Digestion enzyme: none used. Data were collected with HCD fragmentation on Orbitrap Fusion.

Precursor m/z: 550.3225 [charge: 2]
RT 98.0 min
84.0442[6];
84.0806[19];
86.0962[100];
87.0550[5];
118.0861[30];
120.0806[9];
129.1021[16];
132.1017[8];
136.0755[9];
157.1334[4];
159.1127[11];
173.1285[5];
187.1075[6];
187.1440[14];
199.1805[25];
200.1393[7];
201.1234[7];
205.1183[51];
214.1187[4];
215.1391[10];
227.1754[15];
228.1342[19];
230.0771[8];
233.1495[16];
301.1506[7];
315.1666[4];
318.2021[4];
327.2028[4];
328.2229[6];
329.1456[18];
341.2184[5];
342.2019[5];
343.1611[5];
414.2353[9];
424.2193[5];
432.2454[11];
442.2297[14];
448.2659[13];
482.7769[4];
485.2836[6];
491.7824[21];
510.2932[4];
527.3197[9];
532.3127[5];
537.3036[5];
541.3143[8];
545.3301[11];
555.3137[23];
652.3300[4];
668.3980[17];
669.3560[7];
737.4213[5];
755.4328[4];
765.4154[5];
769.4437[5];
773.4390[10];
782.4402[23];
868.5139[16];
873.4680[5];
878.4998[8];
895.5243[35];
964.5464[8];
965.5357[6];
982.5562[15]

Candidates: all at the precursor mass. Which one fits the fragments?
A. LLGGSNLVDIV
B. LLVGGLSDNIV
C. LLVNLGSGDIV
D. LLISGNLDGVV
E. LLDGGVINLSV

LLDGGVINLSV (E). How many b and y ions match? 5 for A, 5 for B, 4 for C, 4 for D and 13 for E.

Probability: 0.99
Identified fragments: 86.0962 immonium L/I | 87.0550 immonium N | 118.0861 y1 | 173.1285 int. LS-CO | 187.1075 y2-H2O | 199.1805 a2 | 200.1393 int. IN-CO | 201.1234 int. LS | 205.1183 y2 | 214.1187 int. GGV | 227.1754 b2 | 228.1342 int. IN | 230.0771 int. DGG | 315.1666 int. NLS | 318.2021 y3 | 327.2028 int. VIN | 329.1456 int. DGGV | 341.2184 int. INL | 342.2019 b3 | 343.1611 int. LDGG | 414.2353 y4-H2O | 432.2454 y4 | 527.3197 y5-H2O | 537.3036 b6-H2O | 541.3143 precursor-H2O^2 | 545.3301 y5 | 555.3137 b6 | 668.3980 b7 | 765.4154 b8-NH3 | 782.4402 b8 | 873.4680 y9 | 878.4998 b9-NH3 | 895.5243 b9 | 964.5464 b10-H2O | 965.5357 b10-NH3 | 982.5562 b10